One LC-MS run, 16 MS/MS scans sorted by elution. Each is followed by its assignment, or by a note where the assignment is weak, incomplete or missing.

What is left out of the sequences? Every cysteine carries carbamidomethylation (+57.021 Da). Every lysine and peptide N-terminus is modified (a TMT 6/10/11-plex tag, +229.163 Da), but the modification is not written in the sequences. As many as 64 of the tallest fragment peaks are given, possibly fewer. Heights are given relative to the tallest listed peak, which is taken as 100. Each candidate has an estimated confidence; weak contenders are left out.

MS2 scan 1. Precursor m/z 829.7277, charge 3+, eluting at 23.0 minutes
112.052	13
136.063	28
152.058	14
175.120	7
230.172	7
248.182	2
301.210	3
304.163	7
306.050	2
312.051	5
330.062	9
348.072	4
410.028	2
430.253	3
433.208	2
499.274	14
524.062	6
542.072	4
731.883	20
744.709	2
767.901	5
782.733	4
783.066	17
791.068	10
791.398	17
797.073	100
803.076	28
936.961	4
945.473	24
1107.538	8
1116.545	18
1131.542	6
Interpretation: AES(+79.97)PEEVACRKEEEER picked at isotope +1
Probability correct: 90%
Chemical formula: C93[13C]8H167N26[15N]2O40PS
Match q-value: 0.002
Precursor neutral mass: 2486.161 Da (M+1 peak)
Explained peaks: 175.120 = y1, 230.172 = whole tag, 301.210 = b1, 304.163 = y2, 430.253 = b2, 433.208 = y3, 499.274 = b3-H3PO4, 767.901 = y10^2+, 936.961 = y13-NH3^2+, 945.473 = y13^2+

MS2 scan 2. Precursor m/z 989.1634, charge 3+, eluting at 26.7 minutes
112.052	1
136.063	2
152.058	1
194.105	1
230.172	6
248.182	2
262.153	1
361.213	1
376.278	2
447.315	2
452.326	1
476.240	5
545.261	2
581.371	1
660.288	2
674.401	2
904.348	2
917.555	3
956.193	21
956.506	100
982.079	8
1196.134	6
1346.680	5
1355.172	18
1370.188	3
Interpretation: MDS(+79.97)DEDEKEGEEEKVAK picked at isotope +1
Probability correct: 99%
Chemical formula: C110[13C]16H207N24[15N]4O48PS
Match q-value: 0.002
Precursor neutral mass: 2964.468 Da (M+1 peak)
Explained peaks: 230.172 = whole tag, 361.213 = b1, 376.278 = y1, 447.315 = y2, 452.326 = y4^2+, 476.240 = b2, 545.261 = b3-H3PO4, 581.371 = y6^2+, 660.288 = b4-H3PO4, 674.401 = y8^2+, 917.555 = y10^2+, 982.079 = y11^2+, 1196.134 = y15-H3PO4^2+

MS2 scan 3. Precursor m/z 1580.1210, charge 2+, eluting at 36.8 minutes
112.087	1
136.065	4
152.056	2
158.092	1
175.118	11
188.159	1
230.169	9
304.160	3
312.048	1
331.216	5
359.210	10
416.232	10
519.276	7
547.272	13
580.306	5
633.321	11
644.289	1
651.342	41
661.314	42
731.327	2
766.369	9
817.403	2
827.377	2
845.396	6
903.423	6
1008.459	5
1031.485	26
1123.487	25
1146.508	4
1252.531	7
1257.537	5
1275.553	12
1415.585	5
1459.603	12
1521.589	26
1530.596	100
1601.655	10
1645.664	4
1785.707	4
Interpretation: EGMNPSYDEYADS(+79.97)DEDQHDAYLER picked at isotope +1
Probability correct: 99%
Chemical formula: C126[13C]4H186N32[15N]O55PS
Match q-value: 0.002
Precursor neutral mass: 3158.227 Da (M+1 peak)
Explained peaks: 112.087 = imm R-NH3, 158.092 = y1-NH3, 175.118 = y1, 230.169 = whole tag, 304.160 = y2, 331.216 = a1, 359.210 = b1, 416.232 = b2, 519.276 = a3, 547.272 = b3, 580.306 = y4, 633.321 = a4, 644.289 = b4-NH3, 651.342 = y5, 661.314 = b4, 766.369 = y6, 817.403 = a6, 845.396 = b6, 903.423 = y7, 1008.459 = b7, 1031.485 = y8, 1123.487 = b8, 1146.508 = y9, 1252.531 = b9, 1257.537 = y10-H2O, 1275.553 = y10, 1415.585 = b10, 1459.603 = y12-H3PO4, 1601.655 = b12, 1645.664 = y14-H3PO4, 1785.707 = b14-H3PO4

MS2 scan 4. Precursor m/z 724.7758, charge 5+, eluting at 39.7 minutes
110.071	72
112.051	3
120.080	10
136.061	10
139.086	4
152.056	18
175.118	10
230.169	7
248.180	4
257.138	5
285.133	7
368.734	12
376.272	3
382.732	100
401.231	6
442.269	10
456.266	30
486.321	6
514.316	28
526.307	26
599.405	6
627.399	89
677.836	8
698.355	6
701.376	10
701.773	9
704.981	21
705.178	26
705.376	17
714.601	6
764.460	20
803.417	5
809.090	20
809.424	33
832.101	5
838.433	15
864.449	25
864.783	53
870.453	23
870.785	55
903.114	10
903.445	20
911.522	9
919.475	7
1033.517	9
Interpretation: GNLLHFPS(+79.97)SQGEEEKEKLEGDHTIR picked at isotope +2
Probability correct: 45%
Other candidates: GNLLHFPSS(+79.97)QGEEEKEKLEGDHTIR picked at isotope +2 - 40%; GNLLHFPS(+79.97)SQ(+0.98)GEEEKEKLEGDHTIR picked at isotope +1 - 5%
Precursor neutral mass: 3618.843 Da (M+2 peak)
Explained peaks (best match): 110.071 = imm H, 120.080 = imm F, 175.118 = y1, 230.169 = whole tag, 257.138 = internal HF-CO, 285.133 = internal HF, 382.732 = b5^2+, 401.231 = b2, 456.266 = b6^2+, 486.321 = a3, 514.316 = b3, 526.307 = y4, 599.405 = a4, 627.399 = b4, 698.355 = y6, 705.376 = y10-NH3^2+, 764.460 = b5, 903.114 = y19^3+, 903.445 = y19^3+ isotope, 911.522 = b6

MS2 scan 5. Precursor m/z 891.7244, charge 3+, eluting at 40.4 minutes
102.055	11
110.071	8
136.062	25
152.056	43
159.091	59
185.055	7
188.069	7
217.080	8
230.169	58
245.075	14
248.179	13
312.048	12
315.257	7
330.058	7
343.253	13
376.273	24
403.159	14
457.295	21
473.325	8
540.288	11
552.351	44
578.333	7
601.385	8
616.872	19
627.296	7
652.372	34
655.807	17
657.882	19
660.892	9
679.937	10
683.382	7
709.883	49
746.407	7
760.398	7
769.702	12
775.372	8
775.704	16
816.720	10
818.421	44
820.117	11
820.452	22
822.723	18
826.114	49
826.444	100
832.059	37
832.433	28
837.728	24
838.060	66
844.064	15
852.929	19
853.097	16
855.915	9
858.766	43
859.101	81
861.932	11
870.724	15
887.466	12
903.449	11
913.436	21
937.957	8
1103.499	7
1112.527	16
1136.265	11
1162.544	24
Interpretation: LNPYKNDDTDS(+79.97)TSTDDM(+15.99)W picked at isotope +1
Probability correct: 25%
Other candidates: LNPYKNDDTDSTS(+79.97)TDDM(+15.99)W picked at isotope +1 - 20%; LNPYKNDDTDST(+79.97)STDDM(+15.99)W picked at isotope +1 - 5%; LNPYKNDDTDSTST(+79.97)DDM(+15.99)W picked at isotope +1 - 5%
Precursor neutral mass: 2672.151 Da (M+1 peak)
Explained peaks (best match): 159.091 = imm W, 230.169 = whole tag, 315.257 = a1, 343.253 = b1, 403.159 = y3-CH4SO, 457.295 = b2, 652.372 = b7^2+, 709.883 = b8^2+, 1103.499 = b15^2+

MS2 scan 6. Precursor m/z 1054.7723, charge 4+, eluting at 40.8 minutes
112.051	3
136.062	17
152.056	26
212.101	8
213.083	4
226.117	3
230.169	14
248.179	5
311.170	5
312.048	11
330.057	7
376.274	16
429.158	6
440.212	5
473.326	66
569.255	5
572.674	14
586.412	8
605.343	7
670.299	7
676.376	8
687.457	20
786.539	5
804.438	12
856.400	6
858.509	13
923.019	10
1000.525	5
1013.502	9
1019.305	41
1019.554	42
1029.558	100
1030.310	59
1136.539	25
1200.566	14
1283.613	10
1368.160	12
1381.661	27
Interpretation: GHREEEQEDLTKDMDEPS(+79.97)PVPNVEEVTLPK picked at isotope +1
Probability correct: 60%
Other candidates: GHREEEQEDLTKDMDEPS(+79.97)PVPN(+0.98)VEEVTLPK - 30%
Precursor neutral mass: 4215.060 Da (M+1 peak)
Explained peaks (best match): 230.169 = whole tag, 311.170 = internal VPN, 376.274 = y1, 440.212 = internal PNVE, 473.326 = y2, 569.255 = internal PNVEE, 586.412 = y3, 670.299 = b9^2+, 687.457 = y4, 786.539 = y5, 1013.502 = b13^2+, 1136.539 = b15^2+

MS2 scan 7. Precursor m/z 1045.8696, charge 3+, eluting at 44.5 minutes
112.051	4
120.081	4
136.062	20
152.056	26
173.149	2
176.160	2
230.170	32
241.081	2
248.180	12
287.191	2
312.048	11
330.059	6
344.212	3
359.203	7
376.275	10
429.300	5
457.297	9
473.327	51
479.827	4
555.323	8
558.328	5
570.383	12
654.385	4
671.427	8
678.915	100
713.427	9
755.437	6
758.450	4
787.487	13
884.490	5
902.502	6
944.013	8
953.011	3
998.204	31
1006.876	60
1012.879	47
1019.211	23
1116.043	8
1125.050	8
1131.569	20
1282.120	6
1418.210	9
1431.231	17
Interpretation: GGLLTSEEDSGFSTS(+79.97)PKDNSLPK picked at isotope +2
Probability correct: 95%
Chemical formula: C124[13C]12H221N29[15N]3O49P
Precursor neutral mass: 3134.587 Da (M+2 peak)
Explained peaks: 120.081 = imm F, 230.170 = whole tag, 287.191 = b1, 344.212 = b2, 376.275 = y1, 429.300 = a3, 457.297 = b3, 473.327 = y2, 570.383 = b4, 671.427 = b5, 678.915 = y8^2+, 713.427 = y9-H3PO4^2+, 787.487 = y5, 1131.569 = b9

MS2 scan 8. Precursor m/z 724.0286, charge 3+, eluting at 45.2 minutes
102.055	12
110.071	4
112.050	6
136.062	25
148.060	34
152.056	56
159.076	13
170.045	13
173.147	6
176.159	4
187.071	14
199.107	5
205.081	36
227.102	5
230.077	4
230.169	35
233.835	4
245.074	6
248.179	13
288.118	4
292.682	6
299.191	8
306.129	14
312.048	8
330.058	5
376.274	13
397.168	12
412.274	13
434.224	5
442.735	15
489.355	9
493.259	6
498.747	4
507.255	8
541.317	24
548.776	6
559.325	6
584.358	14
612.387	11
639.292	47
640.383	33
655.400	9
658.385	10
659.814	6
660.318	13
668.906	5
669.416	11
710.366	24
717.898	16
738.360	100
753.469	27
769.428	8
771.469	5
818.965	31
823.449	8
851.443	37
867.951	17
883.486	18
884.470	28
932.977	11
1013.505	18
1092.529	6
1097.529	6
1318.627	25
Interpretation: S(+79.97)LEVIPEKANDETGE picked at isotope +1
Probability correct: 99%
Chemical formula: C84[13C]8H152N19[15N]2O36P
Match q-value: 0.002
Precursor neutral mass: 2169.064 Da (M+1 peak)
Explained peaks: 102.055 = imm E, 148.060 = y1, 159.076 = internal TG, 187.071 = y2-H2O, 199.107 = internal PE-CO, 205.081 = y2, 227.102 = internal PE, 230.077 = internal ND, 230.169 = whole tag, 245.074 = internal DE, 288.118 = y3-H2O, 306.129 = y3, 397.168 = b1, 412.274 = b2-H3PO4, 541.317 = b3-H3PO4, 584.358 = internal PEK, 639.292 = b3, 640.383 = b4-H3PO4, 659.814 = y10^2+, 660.318 = y10^2+ isotope, 668.906 = b8-H3PO4^2+, 710.366 = a4, 717.898 = b8^2+, 738.360 = b4, 753.469 = b5-H3PO4, 818.965 = b11-H3PO4^2+, 823.449 = a5, 851.443 = b5, 867.951 = b11^2+, 883.486 = b12-H3PO4^2+, 1092.529 = y8, 1318.627 = y10

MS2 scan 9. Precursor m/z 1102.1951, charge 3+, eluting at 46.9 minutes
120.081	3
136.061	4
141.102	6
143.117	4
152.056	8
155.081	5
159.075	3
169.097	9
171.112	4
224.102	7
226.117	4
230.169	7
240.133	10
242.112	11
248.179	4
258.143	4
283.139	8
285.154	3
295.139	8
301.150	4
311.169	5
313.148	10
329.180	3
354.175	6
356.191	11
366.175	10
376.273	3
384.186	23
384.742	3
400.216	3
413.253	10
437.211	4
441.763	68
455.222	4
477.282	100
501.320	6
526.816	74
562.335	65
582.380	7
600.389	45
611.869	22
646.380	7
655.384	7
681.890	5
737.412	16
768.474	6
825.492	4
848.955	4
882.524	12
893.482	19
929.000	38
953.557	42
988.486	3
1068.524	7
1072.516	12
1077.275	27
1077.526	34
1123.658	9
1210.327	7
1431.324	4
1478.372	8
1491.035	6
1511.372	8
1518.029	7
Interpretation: not identified
Precursor neutral mass: 3303.563 Da

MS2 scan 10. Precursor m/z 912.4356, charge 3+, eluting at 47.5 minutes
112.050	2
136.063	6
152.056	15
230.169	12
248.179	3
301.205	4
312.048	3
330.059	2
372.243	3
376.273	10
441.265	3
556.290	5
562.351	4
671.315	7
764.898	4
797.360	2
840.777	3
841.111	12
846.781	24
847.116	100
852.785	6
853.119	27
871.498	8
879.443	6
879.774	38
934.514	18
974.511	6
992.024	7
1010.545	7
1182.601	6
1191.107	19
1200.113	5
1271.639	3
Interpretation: AAS(+79.97)DDGS(+79.97)LKSSSPTSYWK picked at isotope +1
Probability correct: 95%
Chemical formula: C105[13C]12H185N24[15N]3O43P2
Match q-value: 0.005
Precursor neutral mass: 2734.285 Da (M+1 peak)
Explained peaks: 230.169 = whole tag, 301.205 = b1, 372.243 = b2, 376.273 = y1, 441.265 = b3-H3PO4, 556.290 = b4-H3PO4, 562.351 = y2, 671.315 = b5-H3PO4, 871.498 = y11^2+, 879.443 = precursor-H3PO4^3+, 879.774 = precursor-H3PO4^3+ isotope, 934.514 = y13-H3PO4^2+, 992.024 = y14-H3PO4^2+, 1010.545 = y6, 1271.639 = y9

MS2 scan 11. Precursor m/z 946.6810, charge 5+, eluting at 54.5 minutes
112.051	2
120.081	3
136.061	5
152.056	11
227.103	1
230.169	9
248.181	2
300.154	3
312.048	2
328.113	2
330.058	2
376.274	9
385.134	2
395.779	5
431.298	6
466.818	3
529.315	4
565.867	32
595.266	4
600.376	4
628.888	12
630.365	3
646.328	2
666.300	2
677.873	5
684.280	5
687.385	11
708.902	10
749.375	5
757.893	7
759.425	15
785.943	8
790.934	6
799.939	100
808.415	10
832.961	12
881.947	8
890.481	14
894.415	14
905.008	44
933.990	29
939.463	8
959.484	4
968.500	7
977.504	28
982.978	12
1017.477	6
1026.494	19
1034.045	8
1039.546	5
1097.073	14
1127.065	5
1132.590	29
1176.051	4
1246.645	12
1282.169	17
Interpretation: EGITGPPADSSKPIGPDDAIDALSSDFTCGS(+79.97)PTAAGKK picked at isotope +2
Probability correct: 99%
Chemical formula: C190[13C]16H333N46[15N]4O71PS
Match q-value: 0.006
Precursor neutral mass: 4728.369 Da (M+2 peak)
Explained peaks: 120.081 = imm F, 230.169 = whole tag, 300.154 = internal DAI, 328.113 = internal PDD, 376.274 = y1, 385.134 = internal GPDD, 395.779 = y3^2+, 431.298 = y4^2+, 466.818 = y5^2+, 529.315 = b3, 565.867 = y7^2+, 595.266 = internal PIGPDD, 600.376 = y8-H3PO4^2+, 628.888 = y9-H3PO4^2+, 630.365 = b4, 677.873 = y9^2+, 687.385 = b5, 708.902 = y10-H3PO4^2+, 749.375 = y10-NH3^2+, 757.893 = y10^2+, 759.425 = y11-H3PO4^2+, 790.934 = b12-H2O^2+, 799.939 = b12^2+, 808.415 = y11^2+, 832.961 = y12-H3PO4^2+, 881.947 = y12^2+, 890.481 = y13-H3PO4^2+, 905.008 = b14^2+, 933.990 = y14-H3PO4^2+, 939.463 = y13^2+, 977.504 = y15-H3PO4^2+, 982.978 = y14^2+, 1026.494 = y15^2+, 1034.045 = y16-H3PO4^2+, 1097.073 = b18^2+, 1132.590 = b19^2+, 1246.645 = b21^2+, 1282.169 = b22^2+

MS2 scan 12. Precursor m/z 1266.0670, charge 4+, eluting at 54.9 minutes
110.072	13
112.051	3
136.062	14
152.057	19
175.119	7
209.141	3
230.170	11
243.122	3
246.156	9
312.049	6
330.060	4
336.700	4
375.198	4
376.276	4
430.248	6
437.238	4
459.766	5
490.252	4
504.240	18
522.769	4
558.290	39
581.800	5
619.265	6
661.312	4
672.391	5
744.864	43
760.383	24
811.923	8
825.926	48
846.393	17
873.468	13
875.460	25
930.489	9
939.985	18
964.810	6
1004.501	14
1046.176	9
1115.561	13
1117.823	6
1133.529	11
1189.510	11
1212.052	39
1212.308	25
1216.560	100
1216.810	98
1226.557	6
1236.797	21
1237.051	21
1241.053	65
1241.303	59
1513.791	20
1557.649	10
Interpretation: MENGVLGNALEGVHVEEEEGEKT(+79.97)EDES(+79.97)LVENNDNIDEEAR picked at isotope +1
Probability correct: 98%
Chemical formula: C196[13C]8H327N53[15N]2O88P2S
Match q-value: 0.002
Precursor neutral mass: 5060.239 Da (M+1 peak)
Explained peaks: 110.072 = imm H, 175.119 = y1, 230.170 = whole tag, 246.156 = y2, 375.198 = y3, 490.252 = b2, 504.240 = y4, 619.265 = y5, 661.312 = b4, 760.383 = b5, 825.926 = b14^2+, 846.393 = y7, 873.468 = b6, 875.460 = b15^2+, 930.489 = b7, 939.985 = b16^2+, 1004.501 = b17^2+, 1115.561 = b9, 1189.510 = y10, 1241.303 = precursor-H3PO4^4+, 1513.791 = b13

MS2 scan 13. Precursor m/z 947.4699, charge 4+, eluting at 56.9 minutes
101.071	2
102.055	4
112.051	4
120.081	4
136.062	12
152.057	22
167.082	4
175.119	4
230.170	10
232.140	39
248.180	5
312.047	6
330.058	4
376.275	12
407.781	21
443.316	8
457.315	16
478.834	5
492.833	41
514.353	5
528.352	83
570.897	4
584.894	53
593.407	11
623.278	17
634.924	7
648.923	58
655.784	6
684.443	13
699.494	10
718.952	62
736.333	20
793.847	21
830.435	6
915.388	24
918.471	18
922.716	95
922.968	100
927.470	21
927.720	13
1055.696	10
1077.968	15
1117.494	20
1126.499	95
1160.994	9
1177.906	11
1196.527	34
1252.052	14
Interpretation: KVQVAALQAS(+79.97)PPLDQDDRAFEVMDEFDGR picked at isotope +1
Probability correct: 99%
Chemical formula: C156[13C]8H260N41[15N]2O55PS
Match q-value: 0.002
Precursor neutral mass: 3785.850 Da (M+1 peak)
Explained peaks: 101.071 = imm Q, 102.055 = imm E, 120.081 = imm F, 175.119 = y1, 230.170 = whole tag, 232.140 = y2, 407.781 = b3^2+, 457.315 = b4^2+, 492.833 = b5^2+, 528.352 = b6^2+, 584.894 = b7^2+, 623.278 = y5, 648.923 = b8^2+, 684.443 = b9^2+, 718.952 = b10-H3PO4^2+, 736.333 = y12^2+, 793.847 = y13^2+, 915.388 = y15^2+, 1055.696 = b6, 1077.968 = y18^2+, 1117.494 = y19-H2O^2+, 1126.499 = y19^2+, 1196.527 = y21-H3PO4^2+

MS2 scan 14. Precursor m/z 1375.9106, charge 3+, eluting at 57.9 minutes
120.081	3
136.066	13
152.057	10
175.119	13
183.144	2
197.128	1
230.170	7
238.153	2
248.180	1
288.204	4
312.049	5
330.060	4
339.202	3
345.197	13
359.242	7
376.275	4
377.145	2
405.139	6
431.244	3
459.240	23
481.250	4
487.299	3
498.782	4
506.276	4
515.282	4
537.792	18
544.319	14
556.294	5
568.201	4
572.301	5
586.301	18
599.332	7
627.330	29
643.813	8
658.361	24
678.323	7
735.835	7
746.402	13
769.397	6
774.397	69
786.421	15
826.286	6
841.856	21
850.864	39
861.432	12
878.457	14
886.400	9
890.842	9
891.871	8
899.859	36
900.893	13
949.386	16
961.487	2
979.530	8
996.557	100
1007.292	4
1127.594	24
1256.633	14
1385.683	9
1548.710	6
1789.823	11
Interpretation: DNPAFSM(+15.99)LNDS(+79.97)DDDVIYGS(+79.97)DYEEMPLQNGQAIR picked at isotope +1
Probability correct: 50%
Other candidates: DNPAFSM(+15.99)LNDSDDDVIY(+79.97)GS(+79.97)DYEEMPLQNGQAIR picked at isotope +1 - 35%; DNPAFSM(+15.99)LNDSDDDVIYGS(+79.97)DY(+79.97)EEMPLQNGQAIR picked at isotope +1 - 5%
Precursor neutral mass: 4124.710 Da (M+1 peak)
Explained peaks (best match): 120.081 = imm F, 175.119 = y1, 230.170 = whole tag, 288.204 = y2, 339.202 = internal PLQ, 345.197 = b1, 359.242 = y3, 431.244 = a2, 459.240 = b2, 487.299 = y4, 498.782 = y9^2+, 544.319 = y5, 556.294 = b3, 599.332 = a4, 627.330 = b4, 658.361 = y6, 746.402 = a5, 769.397 = y7-NH3, 774.397 = b5, 786.421 = y7, 861.432 = b6, 979.530 = y9-NH3, 996.557 = y9, 1127.594 = y10, 1256.633 = y11, 1385.683 = y12, 1789.823 = y16-H3PO4

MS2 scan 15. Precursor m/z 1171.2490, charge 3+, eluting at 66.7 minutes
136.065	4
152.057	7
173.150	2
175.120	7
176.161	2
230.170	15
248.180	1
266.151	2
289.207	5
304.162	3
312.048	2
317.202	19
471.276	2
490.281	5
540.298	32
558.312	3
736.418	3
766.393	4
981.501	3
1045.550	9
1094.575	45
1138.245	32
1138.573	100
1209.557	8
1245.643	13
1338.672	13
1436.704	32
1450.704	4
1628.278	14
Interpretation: SPGS(+79.97)PVGEGTGSPPKWQIGEQEFEALMR picked at isotope +2
Probability correct: 80%
Other candidates: SPGSPVGEGTGS(+79.97)PPKWQIGEQEFEALMR picked at isotope +2 - 5%
Precursor neutral mass: 3510.725 Da (M+2 peak)
Explained peaks (best match): 175.120 = y1, 230.170 = whole tag, 289.207 = a1, 317.202 = b1, 471.276 = b3, 490.281 = y4, 540.298 = b4-H3PO4, 736.418 = b6-H3PO4, 766.393 = y6, 1045.550 = b17-H3PO4^2+, 1094.575 = y16^2+, 1209.557 = y10, 1245.643 = y20^2+, 1338.672 = y22^2+, 1450.704 = y12

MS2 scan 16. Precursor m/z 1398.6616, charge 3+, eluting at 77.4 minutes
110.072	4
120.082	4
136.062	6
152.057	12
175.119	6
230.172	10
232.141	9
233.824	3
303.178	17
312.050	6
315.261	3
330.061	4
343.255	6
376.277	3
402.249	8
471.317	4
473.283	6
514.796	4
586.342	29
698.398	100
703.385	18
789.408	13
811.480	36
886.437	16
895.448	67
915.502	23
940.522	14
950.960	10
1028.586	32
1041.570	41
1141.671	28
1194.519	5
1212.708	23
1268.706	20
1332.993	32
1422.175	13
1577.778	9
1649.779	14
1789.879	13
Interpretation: LQDISELLATGAGLS(+79.97)ES(+79.97)EAEPDGDHNITELPQAVAGR picked at isotope +1
Probability correct: 70%
Other candidates: LQDISELLAT(+79.97)GAGLSES(+79.97)EAEPDGDHNITELPQAVAGR picked at isotope +1 - 15%; LQDISELLAT(+79.97)GAGLS(+79.97)ESEAEPDGDHNITELPQAVAGR picked at isotope +1 - 15%
Precursor neutral mass: 4192.963 Da (M+1 peak)
Explained peaks (best match): 110.072 = imm H, 175.119 = y1, 230.172 = whole tag, 232.141 = y2, 303.178 = y3, 315.261 = a1, 343.255 = b1, 402.249 = y4, 471.317 = b2, 473.283 = y5, 586.342 = b3, 698.398 = y7, 703.385 = y13^2+, 789.408 = y15^2+, 811.480 = y8, 886.437 = y17-H2O^2+, 895.448 = y17^2+, 915.502 = b6, 940.522 = y9, 950.960 = y18-H2O^2+, 1028.586 = b7, 1041.570 = y10, 1141.671 = b8, 1212.708 = b9, 1268.706 = y12, 1789.879 = y17

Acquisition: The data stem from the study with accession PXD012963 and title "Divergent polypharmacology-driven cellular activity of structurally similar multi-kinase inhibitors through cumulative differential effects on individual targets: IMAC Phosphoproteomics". Sample origin: Homo sapiens. Experimental condition: strain: NCI-H1155; material: cells; health: lung cancer cell line; dose: 1 µM; time: 3 h; extract: IMAC phosphopeptide enrichment; tmt channels: DMSO vehicle, foretinib, cabozantinib (duplicates each). Protein cleavage by trypsin. The spectra were recorded on Q Exactive.